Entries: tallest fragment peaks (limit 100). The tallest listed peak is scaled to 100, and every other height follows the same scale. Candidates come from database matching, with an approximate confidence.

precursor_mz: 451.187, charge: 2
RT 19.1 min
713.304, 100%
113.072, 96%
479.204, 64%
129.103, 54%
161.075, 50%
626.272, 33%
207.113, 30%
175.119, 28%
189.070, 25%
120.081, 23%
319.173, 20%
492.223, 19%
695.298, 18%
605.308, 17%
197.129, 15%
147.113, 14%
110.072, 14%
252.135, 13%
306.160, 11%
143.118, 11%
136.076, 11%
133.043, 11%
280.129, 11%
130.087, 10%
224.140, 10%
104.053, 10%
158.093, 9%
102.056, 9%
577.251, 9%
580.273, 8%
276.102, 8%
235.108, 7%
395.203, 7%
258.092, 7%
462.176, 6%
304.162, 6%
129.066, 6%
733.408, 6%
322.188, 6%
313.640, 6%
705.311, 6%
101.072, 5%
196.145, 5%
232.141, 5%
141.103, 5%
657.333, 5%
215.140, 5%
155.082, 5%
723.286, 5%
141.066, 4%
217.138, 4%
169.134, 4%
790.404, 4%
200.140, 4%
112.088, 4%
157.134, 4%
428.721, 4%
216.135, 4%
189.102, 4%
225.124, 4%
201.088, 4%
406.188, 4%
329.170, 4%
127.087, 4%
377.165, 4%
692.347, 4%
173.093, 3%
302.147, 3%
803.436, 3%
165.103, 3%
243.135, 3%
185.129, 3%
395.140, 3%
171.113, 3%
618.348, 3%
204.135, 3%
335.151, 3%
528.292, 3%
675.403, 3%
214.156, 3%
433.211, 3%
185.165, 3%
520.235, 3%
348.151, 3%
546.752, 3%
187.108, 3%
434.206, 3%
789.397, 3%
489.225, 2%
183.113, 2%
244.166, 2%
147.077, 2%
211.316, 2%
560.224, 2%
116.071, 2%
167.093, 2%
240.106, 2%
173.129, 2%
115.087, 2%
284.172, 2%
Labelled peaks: 104.053 -> imm(M), 112.088 -> imm(R-NH3), 120.081 -> imm(F), 133.043 -> imm(C(cam)), 158.093 -> y1-NH3+, 161.075 -> a2+, 175.119 -> y1+, 189.070 -> b2+, 207.113 -> int. SF-CO, 232.141 -> y2+, 235.108 -> int. SF, 240.106 -> y4++, 258.092 -> b3-H2O+, 276.102 -> b3+, 302.147 -> y3-NH3+, 313.640 -> y5++, 319.173 -> y3+, 348.151 -> y6-H2O++, 395.140 -> int. SFC(cam), 462.176 -> y4-NH3+, 479.204 -> y4+, 626.272 -> y5+, 695.298 -> y6-H2O+, 713.304 -> y6+
Likeliest peptide: GMSFC(cam)SGR
Estimated confidence: very strong, 99%
Mods: carbamidomethylation on C5
Elemental formula: C35H56N12O12S2
Share of listed intensity explained: 47%
Measured neutral mass: 900.359 Da
Residues the ladder does not order: G1-M2

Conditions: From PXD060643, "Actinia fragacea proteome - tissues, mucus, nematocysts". The sample was sourced from Actinia fragacea. Proteome survey of the sea anemone Actinia fragacea, comparing the venomous nematocyst extract with four tissues (acrorhagi, tentacles, mesenteric filaments, column) and mucus secretion. Nematocysts were isolated from pooled tentacles of specimen batches, and tissues and mucus were dissected from three specimens, to catalogue toxins, antimicrobial peptides and other bioactive proteins. The sample: extract: SDT buffer protein extract, trypsin digest. Protease: trypsin. Instrument and fragmentation method: Q Exactive HF, HCD.